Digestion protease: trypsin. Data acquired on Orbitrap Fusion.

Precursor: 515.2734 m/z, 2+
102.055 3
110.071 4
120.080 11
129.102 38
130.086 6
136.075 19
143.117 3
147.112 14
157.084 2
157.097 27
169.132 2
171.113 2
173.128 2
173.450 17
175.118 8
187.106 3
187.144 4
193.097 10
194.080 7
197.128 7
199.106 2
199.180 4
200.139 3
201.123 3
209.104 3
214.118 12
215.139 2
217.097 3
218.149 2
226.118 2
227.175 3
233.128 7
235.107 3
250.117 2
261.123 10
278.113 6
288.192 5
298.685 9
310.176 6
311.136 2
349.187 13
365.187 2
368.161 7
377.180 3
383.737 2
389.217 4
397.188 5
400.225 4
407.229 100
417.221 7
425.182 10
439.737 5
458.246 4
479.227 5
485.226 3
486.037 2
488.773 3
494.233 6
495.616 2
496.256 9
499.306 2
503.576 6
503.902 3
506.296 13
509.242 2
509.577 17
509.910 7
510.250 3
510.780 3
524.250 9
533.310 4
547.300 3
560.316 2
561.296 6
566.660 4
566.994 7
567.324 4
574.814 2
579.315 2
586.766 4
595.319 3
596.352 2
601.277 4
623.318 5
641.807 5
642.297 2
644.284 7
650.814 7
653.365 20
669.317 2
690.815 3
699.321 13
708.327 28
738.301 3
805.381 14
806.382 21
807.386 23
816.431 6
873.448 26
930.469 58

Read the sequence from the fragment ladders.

A precursor at m/z 515.2734 with charge 2+ means a neutral mass of 1028.532 Da.

The y series goes from the C-terminus, and its starting value is water plus a proton (19.018):
y1 147.112: +128.094 = K
y2 310.176: +163.064 = Y
y3 407.229: +97.053 = P
y4 506.296: +99.067 = V
y5 653.365: +147.069 = F
y6 816.431: +163.066 = Y
y7 873.448: +57.017 = G
y8 930.469: +57.021 = G
Delta (MH+ - last y): 99.07 = V

For the b series, read from the N-terminus and start from a proton (1.007):
b? 157.097: +156.090 = a mass that would fit R, or G + V
b? 214.118: +57.021 = G
b? 377.180: +163.062 = Y
b? 524.250: +147.070 = F
b? 623.318: +99.068 = V
How far from the last b ion to MH+ minus water? 388.21 = an unresolved gap

Match = VGGYFVPYK, mass (calc.) = 1028.533 Da.

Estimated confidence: very strong
Fragment matches:
120.080  imm F
129.102  a2
130.086  y1-NH3
136.075  imm Y
147.112  y1
157.097  b2
169.132  internal VP-CO
197.128  internal VP
214.118  b3
233.128  internal PY-CO
261.123  internal PY
278.113  internal GGY
310.176  y2
311.136  internal YF
349.187  a4
368.161  internal GYF
377.180  b4
389.217  y3-H2O
407.229  y3
425.182  internal GGYF
496.256  a5
506.296  y4
524.250  b5
595.319  a6
623.318  b6
653.365  y5
816.431  y6
873.448  y7
930.469  y8